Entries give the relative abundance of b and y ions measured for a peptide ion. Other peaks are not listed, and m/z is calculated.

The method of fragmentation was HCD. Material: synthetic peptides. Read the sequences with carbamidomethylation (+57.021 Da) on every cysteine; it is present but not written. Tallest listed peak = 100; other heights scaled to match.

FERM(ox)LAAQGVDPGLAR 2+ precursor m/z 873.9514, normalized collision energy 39
175.12 11 y1+
246.16 2 y2+
277.12 3 b2+
433.22 4 b3+
513.31 100 y5+
983.53 2 y10+
1054.56 2 y11+

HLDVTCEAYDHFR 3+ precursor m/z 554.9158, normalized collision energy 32
175.12 21 y1+
230.13 24 y3++
251.15 61 b2+
283.65 10 b5++
287.64 12 y4++
322.19 32 y2+
363.67 2 b6++
366.18 28 b3+
369.17 31 y5++
404.69 25 y6++
428.19 6 b7++
459.25 100 y3+
463.71 2 b8++
465.25 48 b4+
469.21 4 y7++
549.23 19 y8++
566.29 42 b5+
574.27 75 y4+
599.75 22 y9++
649.29 7 y10++
671.28 2 b11++
706.80 16 y11++
726.32 25 b6+
737.34 88 y5+
763.34 8 y12++
808.37 63 y6+
855.37 29 b7+
926.40 17 b8+
937.42 29 y7+
1089.47 1 b9+
1097.45 16 y8+
1198.49 10 y9+
1204.49 4 b10+

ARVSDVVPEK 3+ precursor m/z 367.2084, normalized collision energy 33
147.11 11 y1+
187.11 5 y3++
228.15 3 b2+
276.16 9 y2+
327.21 1 b3+
373.21 35 y3+
414.25 2 b4+
472.28 4 y4+
529.27 100 b5+
628.34 30 b6+

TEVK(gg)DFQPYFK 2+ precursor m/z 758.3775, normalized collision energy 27
147.11 10 y1+
231.10 64 b2+
294.18 21 y2+
330.17 13 b3+
457.24 10 y3+
530.26 1 b8++
554.30 100 y4+
572.30 14 b4+
593.80 27 y8++
643.33 81 y9++
682.36 9 y5+
687.33 8 b5+
707.85 3 y10++
829.42 25 y6+
834.40 6 b6+
944.45 71 y7+
962.46 21 b7+
1059.51 1 b8+
1186.59 44 y8+
1222.57 4 b9+
1285.66 20 y9+
1369.64 3 b10+

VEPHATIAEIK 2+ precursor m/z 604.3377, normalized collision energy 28
147.11 5 y1+
229.12 9 b2+
260.20 10 y2+
441.76 13 y8++
460.28 1 y4+
463.23 1 b4+
490.28 100 y9++
534.27 1 b5+
554.80 2 y10++
674.41 5 y6+
745.45 14 y7+
882.50 4 y8+
948.48 5 b9+
979.56 15 y9+
1061.56 1 b10+

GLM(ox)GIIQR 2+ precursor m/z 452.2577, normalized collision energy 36
171.11 25 b2+
175.12 27 y1+
303.18 22 y2+
318.15 13 b3+
416.26 54 y3+
529.35 14 y4+
586.37 100 y5+
733.40 17 y6+

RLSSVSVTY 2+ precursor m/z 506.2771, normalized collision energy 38
182.08 100 y1+
283.13 42 y2+
315.68 2 b6++
415.74 2 b8++
444.26 15 b4+
543.32 17 b5+
630.36 65 b6+
729.43 41 b7+
830.47 13 b8+

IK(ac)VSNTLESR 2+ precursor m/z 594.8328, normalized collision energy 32
175.12 2 y1+
262.15 8 y2+
284.20 50 b2+
383.27 8 b3+
391.19 3 y3+
504.28 4 y4+
538.29 8 y9++
605.33 4 y5+
719.37 8 y6+
806.40 64 y7+
905.47 100 y8+
1075.57 11 y9+

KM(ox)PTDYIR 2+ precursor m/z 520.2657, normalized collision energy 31
175.12 6 y1+
276.14 11 b2+
288.20 1 y2+
382.70 6 y6++
451.27 10 y3+
456.22 3 y7++
566.29 3 y4+
667.34 4 y5+
764.39 100 y6+
911.43 8 y7+

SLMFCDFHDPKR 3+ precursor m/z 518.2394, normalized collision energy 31
175.12 25 y1+
200.64 6 y3++
201.12 42 b2+
303.21 3 y2+
326.68 5 y5++
332.16 4 b3+
400.21 8 y6++
400.27 100 y3+
457.73 7 y7++
515.29 22 y4+
537.74 56 y8++
611.28 94 y9++
652.35 22 y5+
676.80 92 y10++
799.42 17 y6+
914.45 19 y7+
1074.48 17 y8+
1221.55 3 y9+

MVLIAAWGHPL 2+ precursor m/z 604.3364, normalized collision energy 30
229.15 20 y2+
231.12 100 b2+
344.20 72 b3+
366.21 11 y3+
423.24 17 y4+
457.28 10 b4+
528.32 4 b5+
609.31 23 y5+
680.35 34 y6+
751.39 83 y7+
864.47 50 y8+
977.56 50 y9+
1076.63 4 y10+

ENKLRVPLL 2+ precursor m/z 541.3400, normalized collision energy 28
132.10 23 y1+
244.09 14 b2+
245.19 14 y2+
342.24 55 y3+
372.19 5 b3+
419.25 18 b7++
419.80 27 y7++
441.31 14 y4+
475.79 73 b8++
476.82 59 y8++
485.27 9 b4+
597.41 55 y5+
641.37 18 b5+
710.49 100 y6+
740.44 55 b6+
838.59 45 y7+
950.58 18 b8+

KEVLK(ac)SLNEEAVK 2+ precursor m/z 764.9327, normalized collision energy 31
147.11 41 y1+
246.18 29 y2+
258.14 21 b2+
317.22 22 y3+
357.21 32 b3+
446.26 17 y4+
470.30 29 b4+
530.29 2 y9++
542.31 16 b9++
575.30 9 y5+
586.83 9 y10++
606.83 18 b10++
636.36 2 y11++
640.40 45 b5+
642.35 6 b11++
689.35 23 y6+
727.43 8 b6+
802.43 23 y7+
840.52 14 b7+
889.46 100 y8+
954.56 12 b8+
1059.57 80 y9+
1083.60 17 b9+
1172.65 64 y10+
1212.65 22 b10+
1271.72 53 y11+
1283.68 37 b11+
1382.75 19 b12+
1400.76 33 y12+